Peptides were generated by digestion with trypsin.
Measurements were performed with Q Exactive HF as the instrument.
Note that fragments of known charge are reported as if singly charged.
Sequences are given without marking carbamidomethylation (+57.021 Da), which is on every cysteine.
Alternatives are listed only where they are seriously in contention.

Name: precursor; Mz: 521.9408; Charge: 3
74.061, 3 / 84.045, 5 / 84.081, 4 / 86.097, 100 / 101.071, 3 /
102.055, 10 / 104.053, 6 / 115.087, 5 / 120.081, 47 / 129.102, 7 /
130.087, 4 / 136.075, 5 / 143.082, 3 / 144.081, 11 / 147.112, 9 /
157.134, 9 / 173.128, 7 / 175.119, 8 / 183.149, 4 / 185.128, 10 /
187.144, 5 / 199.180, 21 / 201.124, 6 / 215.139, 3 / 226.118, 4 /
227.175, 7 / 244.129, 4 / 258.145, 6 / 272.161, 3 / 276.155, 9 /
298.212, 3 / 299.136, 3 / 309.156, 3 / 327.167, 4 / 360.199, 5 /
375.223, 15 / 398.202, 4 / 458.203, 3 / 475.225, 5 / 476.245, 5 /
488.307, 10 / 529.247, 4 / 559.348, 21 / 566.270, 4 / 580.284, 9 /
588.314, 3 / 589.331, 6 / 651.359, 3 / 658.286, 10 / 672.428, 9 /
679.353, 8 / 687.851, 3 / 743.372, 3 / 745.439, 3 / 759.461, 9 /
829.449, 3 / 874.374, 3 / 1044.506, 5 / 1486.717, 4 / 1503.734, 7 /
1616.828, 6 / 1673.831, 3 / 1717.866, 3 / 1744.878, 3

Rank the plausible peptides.
APGTAMEFSLAIVEK (almost certain)

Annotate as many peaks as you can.
147.112 = y1, 74.061 = y1++, 276.155 = y2, 375.223 = y3, 488.307 = y4, 559.348 = y5, 672.428 = y6, 759.461 = y7, 226.118 = b3, 327.167 = b4, 398.202 = b5, 529.247 = b6, 658.286 = b7, 129.102 = y1-H2O, 130.087 = y1-NH3, 258.145 = y2-H2O, 309.156 = b4-H2O, 874.374 = b9-H2O, 157.134 = internal LA-CO, 173.128 = internal SL-CO, 185.128 = internal LA, 201.124 = internal SL, 272.161 = internal SLA, 298.212 = internal LAI, 458.203 = internal PGTAM, 84.045 = imm. E-H2O, 84.081 = imm. K-NH3, 86.097 = imm. L/I, 102.055 = imm. E, 104.053 = imm. M, 120.081 = imm. F

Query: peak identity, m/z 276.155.
m/z 276.155: y2, the last 2 residues (EK), charge 1+.

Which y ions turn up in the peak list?
y1, y2, y3, y4, y5, y6 and y7.

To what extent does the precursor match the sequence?
The calculated m/z is 521.9411, so the error is -0.5 ppm.

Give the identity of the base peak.
m/z 86.097 is labelled imm. L/I, which refers to the immonium ion of leucine or isoleucine.